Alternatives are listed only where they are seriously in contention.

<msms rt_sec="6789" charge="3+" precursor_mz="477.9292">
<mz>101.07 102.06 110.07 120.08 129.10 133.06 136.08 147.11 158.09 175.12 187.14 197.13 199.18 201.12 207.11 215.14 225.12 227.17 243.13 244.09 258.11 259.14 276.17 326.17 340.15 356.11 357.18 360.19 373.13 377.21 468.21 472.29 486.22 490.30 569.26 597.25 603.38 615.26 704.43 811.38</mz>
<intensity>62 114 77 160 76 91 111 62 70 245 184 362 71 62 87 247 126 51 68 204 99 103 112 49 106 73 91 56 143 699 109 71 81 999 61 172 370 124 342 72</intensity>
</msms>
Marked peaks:
m/z 175.12: y1 +R
m/z 276.17: y2 +T
m/z 377.21: y3 +T
m/z 490.30: y4 +L
m/z 603.38: y5 +I
m/z 704.43: y6 +T
m/z 243.13: b2 +EL
m/z 486.22: b4 +DQ
m/z 615.26: b5 +E
m/z 158.09: y1-NH3
m/z 259.14: y2-NH3
m/z 360.19: y3-NH3
m/z 472.29: y4-H2O
m/z 225.12: b2-H2O
m/z 340.15: b3-H2O
m/z 468.21: b4-H2O
m/z 597.25: b5-H2O
m/z 811.38: b7-H2O
m/z 102.06: a1
m/z 215.14: a2
m/z 199.18: int. IL-CO
m/z 227.17: int. IL
m/z 244.09: int. DQ
m/z 258.11: int. QE
m/z 357.18: int. LDQ
m/z 373.13: int. DQE
m/z 101.07: imm(Q)
Rank 1: ELDQELTILTTR (confidence 99%)
Molecular formula: C61H106N16O23; Matched intensity: 77%; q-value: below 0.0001; Protein's organism: Sparus aurata; Measured neutral mass: 1430.766 Da

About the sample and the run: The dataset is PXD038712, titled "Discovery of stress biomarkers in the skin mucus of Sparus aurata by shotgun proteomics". Species of origin: Sparus aurata. Sample details: material: skin mucus; treatment: hypoxia. Protease for the digest: trypsin. What were the spectra measured on? Q Exactive.